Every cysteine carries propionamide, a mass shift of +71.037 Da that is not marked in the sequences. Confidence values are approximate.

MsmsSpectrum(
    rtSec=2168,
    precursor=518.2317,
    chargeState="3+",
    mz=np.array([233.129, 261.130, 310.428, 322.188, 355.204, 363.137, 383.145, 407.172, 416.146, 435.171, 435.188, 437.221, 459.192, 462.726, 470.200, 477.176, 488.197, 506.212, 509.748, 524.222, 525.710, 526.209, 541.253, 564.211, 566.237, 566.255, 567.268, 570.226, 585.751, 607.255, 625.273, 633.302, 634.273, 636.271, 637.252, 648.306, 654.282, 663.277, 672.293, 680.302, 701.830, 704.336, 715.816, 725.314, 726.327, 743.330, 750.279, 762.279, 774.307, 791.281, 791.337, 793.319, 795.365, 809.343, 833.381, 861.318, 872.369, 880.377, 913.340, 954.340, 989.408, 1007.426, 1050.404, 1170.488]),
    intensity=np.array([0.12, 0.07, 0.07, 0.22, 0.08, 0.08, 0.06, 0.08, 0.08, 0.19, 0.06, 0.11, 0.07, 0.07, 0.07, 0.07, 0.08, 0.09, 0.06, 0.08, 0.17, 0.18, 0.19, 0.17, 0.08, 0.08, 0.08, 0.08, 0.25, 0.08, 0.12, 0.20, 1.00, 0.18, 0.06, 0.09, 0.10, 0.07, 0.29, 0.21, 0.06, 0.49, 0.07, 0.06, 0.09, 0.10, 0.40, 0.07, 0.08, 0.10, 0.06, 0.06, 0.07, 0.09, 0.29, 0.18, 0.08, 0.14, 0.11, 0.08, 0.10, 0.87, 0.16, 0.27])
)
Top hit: DGLPYCEADYHAK
Conf.: 99%
Modified residues: only the fixed ones
Chemical formula: C68H97N17O23S
Calculated monoisotopic mass: 1551.6664 Da
Explained intensity: 46%
Cleavages seen: 7 of 12
Protein match: Actin-binding LIM protein 2 (ABLIM2, Q6H8Q1)
Protein positions: 195-207
Measured neutral mass: 1551.673 Da
Stretches of unproven order: D1-L3, D9-Y10, H11-K13
Fragment annotation:
m/z 355.204: y3
m/z 633.302: y5
m/z 704.336: y6
m/z 833.381: y7
m/z 1007.426: y8
m/z 1170.488: y9
m/z 585.751: y9²⁺
m/z 634.273: y10²⁺
m/z 989.408: y8-H2O
m/z 625.273: y10-H2O²⁺
m/z 435.171: int. PYC
m/z 564.211: int. PYCE
m/z 750.279: int. PYCEAD
Probably mixed in: QHAFGMAENEDFR, charge 3, m/z 517.90; its peaks: y2 322.188, b5 541.253, y4 566.255, b6 672.293, y5 680.302, b7 743.330, y6 809.343, b8 872.369, y7 880.377

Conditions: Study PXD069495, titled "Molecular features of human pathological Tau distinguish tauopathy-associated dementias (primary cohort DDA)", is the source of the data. The sample comes from Homo sapiens. Sample details: material: cerebral cortex; clinical group: Alzheimer disease; extract: sarkosyl-insoluble fraction. Proteins were digested with trypsin. Which instrument? timsTOF Pro.